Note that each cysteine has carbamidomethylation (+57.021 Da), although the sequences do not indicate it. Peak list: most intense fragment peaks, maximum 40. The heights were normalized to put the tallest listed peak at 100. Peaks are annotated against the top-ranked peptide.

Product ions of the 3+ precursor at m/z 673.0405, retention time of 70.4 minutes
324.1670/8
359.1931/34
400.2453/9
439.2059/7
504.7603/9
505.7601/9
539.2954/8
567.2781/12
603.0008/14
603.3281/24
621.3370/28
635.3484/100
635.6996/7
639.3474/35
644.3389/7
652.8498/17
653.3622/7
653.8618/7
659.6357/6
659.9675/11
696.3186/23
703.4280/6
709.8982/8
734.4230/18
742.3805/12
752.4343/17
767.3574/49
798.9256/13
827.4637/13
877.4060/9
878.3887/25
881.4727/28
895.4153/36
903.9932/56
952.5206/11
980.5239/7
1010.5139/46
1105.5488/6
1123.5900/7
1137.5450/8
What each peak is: y3 = 359.1931; y7 = 827.4637; y9 = 1105.5488; y12^2 = 742.3805; y13^2 = 798.9256; y15^2 = 903.9932; y15^3 = 603.0008; y16^2 = 952.5206; y16^3 = 635.3484
Suggested sequence: IPPILIQHYDLNIQPDK (confidence 90%)
PTMs: none; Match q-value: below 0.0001

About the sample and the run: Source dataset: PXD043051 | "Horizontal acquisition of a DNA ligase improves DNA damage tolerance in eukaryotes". This one is from Adineta vaga. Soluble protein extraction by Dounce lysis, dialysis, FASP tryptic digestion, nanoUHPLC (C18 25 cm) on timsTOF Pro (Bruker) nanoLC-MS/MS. Conditions of this sample: material: whole animal soluble protein extract. Protease used: trypsin. MS/MS acquired on timsTOF Pro.